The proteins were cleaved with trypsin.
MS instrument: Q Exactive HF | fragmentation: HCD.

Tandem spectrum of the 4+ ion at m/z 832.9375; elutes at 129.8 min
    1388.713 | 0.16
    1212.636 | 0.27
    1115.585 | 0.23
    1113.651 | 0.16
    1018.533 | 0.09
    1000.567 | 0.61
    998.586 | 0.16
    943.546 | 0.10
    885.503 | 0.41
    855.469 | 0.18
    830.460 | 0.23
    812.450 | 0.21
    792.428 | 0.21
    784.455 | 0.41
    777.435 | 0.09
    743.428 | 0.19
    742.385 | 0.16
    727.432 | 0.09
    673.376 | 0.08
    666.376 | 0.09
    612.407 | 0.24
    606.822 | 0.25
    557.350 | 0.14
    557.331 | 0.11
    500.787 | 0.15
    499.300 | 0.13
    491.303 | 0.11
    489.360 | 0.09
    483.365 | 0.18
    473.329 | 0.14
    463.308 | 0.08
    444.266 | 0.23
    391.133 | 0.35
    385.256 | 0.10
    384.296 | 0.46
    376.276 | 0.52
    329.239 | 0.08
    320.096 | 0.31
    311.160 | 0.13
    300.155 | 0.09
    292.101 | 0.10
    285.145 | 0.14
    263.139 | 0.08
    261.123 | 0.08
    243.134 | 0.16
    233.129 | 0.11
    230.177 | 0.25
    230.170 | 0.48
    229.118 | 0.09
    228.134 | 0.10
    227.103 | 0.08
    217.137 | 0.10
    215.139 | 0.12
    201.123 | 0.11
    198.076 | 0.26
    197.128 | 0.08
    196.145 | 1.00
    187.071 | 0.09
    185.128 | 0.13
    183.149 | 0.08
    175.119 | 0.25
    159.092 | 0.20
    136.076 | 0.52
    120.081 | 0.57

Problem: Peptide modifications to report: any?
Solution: Yes, list a TMT 6/10/11-plex tag on the N-terminus.

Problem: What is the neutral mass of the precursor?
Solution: 3327.721 Da [(m/z − 1.00728) × 4].

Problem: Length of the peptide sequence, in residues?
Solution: The peptide is 27 residues long.

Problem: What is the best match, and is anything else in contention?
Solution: (tmt)-VDIWSLGIMAIEMIEGEPPYLNENPLR
Confidence: 99%

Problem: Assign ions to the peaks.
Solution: 175.119: y1; 385.256: y3; 499.300: y4; 742.385: y6; 855.469: y7; 1018.533: y8; 1115.585: y9; 1212.636: y10; 606.822: y10^2; 329.239: b1; 444.266: b2; 557.350: b3; 743.428: b4; 830.460: b5; 943.546: b6; 1000.567: b7; 1113.651: b8; 812.450: b5-H2O; 300.155: int(IEG); 136.076: imm. Y; 159.092: imm. W; 230.170: cleaved tag

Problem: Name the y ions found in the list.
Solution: y1, y3, y4, y6, y7, y8, y9 and y10.

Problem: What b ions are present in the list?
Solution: b1, b2, b3, b4, b5, b6, b7 and b8.

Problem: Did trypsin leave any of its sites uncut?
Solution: None.

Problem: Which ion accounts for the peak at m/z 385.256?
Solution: Peak at m/z 385.256, assigned y3: the last 3 residues (PLR), charge 1+.